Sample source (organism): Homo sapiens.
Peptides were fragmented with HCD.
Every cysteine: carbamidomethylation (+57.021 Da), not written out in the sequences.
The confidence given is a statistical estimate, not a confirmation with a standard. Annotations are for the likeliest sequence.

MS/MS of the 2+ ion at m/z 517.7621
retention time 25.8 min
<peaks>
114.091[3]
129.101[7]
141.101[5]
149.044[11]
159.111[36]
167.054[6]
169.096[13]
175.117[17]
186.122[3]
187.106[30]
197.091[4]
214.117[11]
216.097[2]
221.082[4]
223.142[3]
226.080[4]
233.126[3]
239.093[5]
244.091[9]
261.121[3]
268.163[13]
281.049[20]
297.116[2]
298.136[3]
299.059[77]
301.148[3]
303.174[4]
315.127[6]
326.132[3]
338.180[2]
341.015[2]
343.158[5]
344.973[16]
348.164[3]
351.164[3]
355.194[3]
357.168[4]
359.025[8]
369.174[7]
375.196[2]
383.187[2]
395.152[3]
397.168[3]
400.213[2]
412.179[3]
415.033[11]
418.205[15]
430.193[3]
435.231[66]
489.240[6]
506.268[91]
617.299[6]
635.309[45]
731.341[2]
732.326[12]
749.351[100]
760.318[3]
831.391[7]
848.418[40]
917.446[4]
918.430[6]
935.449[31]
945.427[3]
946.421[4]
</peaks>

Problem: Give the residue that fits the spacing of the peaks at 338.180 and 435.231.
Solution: The observed gap, 97.051, agrees with the residue mass of proline (P), 97.053.

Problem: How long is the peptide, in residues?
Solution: Residue count: 9.

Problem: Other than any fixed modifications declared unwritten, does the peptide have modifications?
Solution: Nope.

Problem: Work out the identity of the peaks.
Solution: 175.117 [y1 +R], 338.180 [y2 +Y], 435.231 [y3 +P], 506.268 [y4 +A], 635.309 [y5 +E], 749.351 [y6 +N], 848.418 [y7 +V], 935.449 [y8 +S], 187.106 [b2 +VS], 400.213 [b4 +VN], 418.205 [y3-NH3], 489.240 [y4-NH3], 617.299 [y5-H2O], 731.341 [y6-H2O], 732.326 [y6-NH3], 831.391 [y7-NH3], 917.446 [y8-H2O], 918.430 [y8-NH3], 169.096 [b2-H2O], 268.163 [b3-H2O], 383.187 [b4-NH3], 159.111 [a2], 186.122 [internal VN-CO], 214.117 [internal VN], 216.097 [internal NE-CO], 226.080 [internal NE-H2O], 233.126 [internal PY-CO], 244.091 [internal NE], 261.121 [internal PY], 297.116 [internal NEA-H2O], 298.136 [internal EAP], 301.148 [internal SVN], 315.127 [internal NEA], 343.158 [internal VNE], 412.179 [internal NEAP], 430.193 [internal SVNE]

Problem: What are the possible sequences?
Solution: VSVNEAPYR
How sure: 0.99

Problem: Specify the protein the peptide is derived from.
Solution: Heat shock transcription factor, Y-linked (HSFY1, Q96LI6), residues 352 to 360.

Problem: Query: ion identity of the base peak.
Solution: Ion y6 is the peak at m/z 749.351: the last 6 residues (NEAPYR), charge 1+.

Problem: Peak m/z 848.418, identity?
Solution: m/z 848.418 is assigned as y7, that is, the last 7 residues (VNEAPYR), charge 1+.